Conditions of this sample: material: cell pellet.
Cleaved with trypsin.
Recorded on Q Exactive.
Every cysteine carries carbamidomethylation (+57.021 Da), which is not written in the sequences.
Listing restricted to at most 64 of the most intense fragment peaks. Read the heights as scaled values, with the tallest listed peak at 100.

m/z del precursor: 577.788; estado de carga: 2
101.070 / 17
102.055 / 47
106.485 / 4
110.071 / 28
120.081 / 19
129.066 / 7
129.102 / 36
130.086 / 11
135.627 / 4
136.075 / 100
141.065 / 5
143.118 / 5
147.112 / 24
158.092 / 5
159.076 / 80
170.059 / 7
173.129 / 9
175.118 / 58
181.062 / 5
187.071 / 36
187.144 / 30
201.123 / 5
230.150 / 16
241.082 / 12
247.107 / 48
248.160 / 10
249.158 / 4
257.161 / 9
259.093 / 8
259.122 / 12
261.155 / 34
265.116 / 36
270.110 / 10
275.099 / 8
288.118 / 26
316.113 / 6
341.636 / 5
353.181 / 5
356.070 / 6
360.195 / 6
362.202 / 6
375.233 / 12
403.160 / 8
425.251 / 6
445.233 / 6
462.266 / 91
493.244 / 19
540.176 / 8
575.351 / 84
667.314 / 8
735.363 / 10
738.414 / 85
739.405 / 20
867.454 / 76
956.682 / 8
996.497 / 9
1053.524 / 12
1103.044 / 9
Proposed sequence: TGEEYISTVR, confident, 99%
Chemical formula: C49H79N13O19
Calculated monoisotopic mass: 1153.5615 Da
Protein match: Uncharacterized protein (HMPREF9195_00538, A0AA87NVW6)
Position in protein: 205-214
Measured neutral mass: 1153.561 Da
Order not fixed by the main ion series: T8-V9
Matched peaks: {"immonium E": 102.055, "immonium Y": 136.075, "b2-H2O": 141.065, "y1-NH3": 158.092, "b2": 159.076, "internal-IS-CO": 173.129, "y1": 175.118, "internal-GE": 187.071, "internal-IS": 201.123, "internal-EE-H2O": 241.082, "y2-NH3": 257.161, "internal-EE": 259.093, "b3-H2O": 270.110, "b3": 288.118, "internal-GEE": 316.113, "y3": 375.233, "y4": 462.266, "y5": 575.351, "y6": 738.414, "y7": 867.454, "y8": 996.497, "y9": 1053.524}